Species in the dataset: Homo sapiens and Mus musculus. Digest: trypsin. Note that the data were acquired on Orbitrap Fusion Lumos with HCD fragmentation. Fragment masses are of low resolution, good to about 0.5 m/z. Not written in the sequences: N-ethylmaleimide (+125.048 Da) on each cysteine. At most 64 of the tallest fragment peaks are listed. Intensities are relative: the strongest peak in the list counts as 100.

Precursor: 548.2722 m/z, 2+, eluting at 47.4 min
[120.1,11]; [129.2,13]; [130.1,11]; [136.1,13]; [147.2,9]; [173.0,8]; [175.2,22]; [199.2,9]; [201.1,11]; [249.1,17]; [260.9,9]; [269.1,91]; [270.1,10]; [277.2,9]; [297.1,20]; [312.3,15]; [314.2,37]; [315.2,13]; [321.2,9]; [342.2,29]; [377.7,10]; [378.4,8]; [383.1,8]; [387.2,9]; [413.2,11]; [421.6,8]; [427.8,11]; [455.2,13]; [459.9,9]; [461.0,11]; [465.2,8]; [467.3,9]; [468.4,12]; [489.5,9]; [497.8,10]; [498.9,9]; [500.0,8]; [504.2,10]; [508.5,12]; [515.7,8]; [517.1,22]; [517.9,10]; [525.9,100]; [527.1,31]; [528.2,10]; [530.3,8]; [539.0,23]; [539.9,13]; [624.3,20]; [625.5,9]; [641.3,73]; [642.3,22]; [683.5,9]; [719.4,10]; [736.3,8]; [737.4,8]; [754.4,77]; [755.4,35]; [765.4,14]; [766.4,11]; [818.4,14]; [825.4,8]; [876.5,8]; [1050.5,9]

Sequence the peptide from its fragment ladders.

The neutral mass of the precursor (m/z 548.2722, 2+) is 1094.530 Da.

y ions in order from the C-terminus, measured from water plus a proton (19.018):
y1 175.2: +156.2 = R
y2 312.3: +137.1 = H
y3 413.2: +100.9 = T
y? 641.3: +228.1 = an open gap
y? 754.4: +113.1 = L/I
End of the y ladder to MH+: 341.1 = possibly C(+125.05) + L/I (order not shown)

b series, read from the N-terminus, beginning at a proton (1.007):
b2 342.2: +341.2 = possibly C(+125.05) + L/I (order not shown)
b3 455.2: +113.0 = L/I

So far the sequence reads <gap 341.2>L<gap 228.1>THR, with masses in place of the unread parts. L is written for L/I.

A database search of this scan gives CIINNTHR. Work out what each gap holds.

341.2 Da is C[Nethylmaleimide]I, whose residues add up to 341.141.
228.1 Da is NN, whose residues add up to 228.086.
Whole peptide: calculated 1094.529 Da, measured 1094.530.

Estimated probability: 99%
Ions assigned:
175.2 y1
201.1 a1
312.3 y2
314.2 a2
321.2 y5^2+
342.2 b2
377.7 y6^2+
413.2 y3
455.2 b3
624.3 y5-NH3
641.3 y5
642.3 y5 iso1
754.4 y6
755.4 y6 iso1